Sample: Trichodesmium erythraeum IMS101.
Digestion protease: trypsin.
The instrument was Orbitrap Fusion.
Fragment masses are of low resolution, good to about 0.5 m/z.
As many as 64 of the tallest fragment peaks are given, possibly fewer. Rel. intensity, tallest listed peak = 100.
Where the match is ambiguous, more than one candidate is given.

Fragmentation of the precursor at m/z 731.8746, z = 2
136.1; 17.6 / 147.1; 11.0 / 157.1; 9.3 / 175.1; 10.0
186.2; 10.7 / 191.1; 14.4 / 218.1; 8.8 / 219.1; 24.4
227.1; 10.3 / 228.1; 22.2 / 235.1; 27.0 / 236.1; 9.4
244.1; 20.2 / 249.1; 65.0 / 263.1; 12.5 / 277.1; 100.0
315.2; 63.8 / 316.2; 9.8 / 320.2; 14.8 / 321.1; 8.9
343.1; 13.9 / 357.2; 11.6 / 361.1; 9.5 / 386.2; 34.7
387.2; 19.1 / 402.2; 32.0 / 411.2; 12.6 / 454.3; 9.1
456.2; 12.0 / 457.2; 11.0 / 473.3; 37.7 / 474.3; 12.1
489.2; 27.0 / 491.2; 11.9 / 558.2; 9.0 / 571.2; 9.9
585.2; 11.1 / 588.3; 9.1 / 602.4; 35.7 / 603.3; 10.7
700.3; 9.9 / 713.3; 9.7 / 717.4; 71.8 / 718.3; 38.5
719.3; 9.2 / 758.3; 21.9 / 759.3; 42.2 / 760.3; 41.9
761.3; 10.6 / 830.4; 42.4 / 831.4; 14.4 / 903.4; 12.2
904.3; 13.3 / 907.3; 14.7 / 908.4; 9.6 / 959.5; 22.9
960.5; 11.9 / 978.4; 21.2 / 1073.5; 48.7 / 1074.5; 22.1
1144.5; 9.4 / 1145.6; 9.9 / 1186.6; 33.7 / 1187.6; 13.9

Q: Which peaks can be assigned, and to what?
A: y_1+ at 147.1, y_2+ at 218.1, a_2+ at 249.1, b_2+ at 277.1, y_3+ at 315.2, y_4+ at 402.2, y_5+ at 489.2, y_6+ at 602.4, y_6+ M+1 at 603.3, y_8+ at 830.4, y_8+ M+1 at 831.4, y_9+ at 959.5, y_9+ M+1 at 960.5, y_10+ at 1073.5, y_10+ M+1 at 1074.5, y_11+ at 1186.6, y_11+ M+1 at 1187.6

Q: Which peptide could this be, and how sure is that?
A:
1. FEINEVELSSPAK: 0.99

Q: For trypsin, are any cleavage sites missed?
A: No missed sites.

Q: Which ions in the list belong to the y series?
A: y1, y2, y3, y4, y5, y6, y8, y9, y10 and y11.

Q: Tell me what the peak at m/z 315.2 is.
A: m/z 315.2 is y_3+: the last 3 residues (PAK), charge 1+.

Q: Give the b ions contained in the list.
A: b2.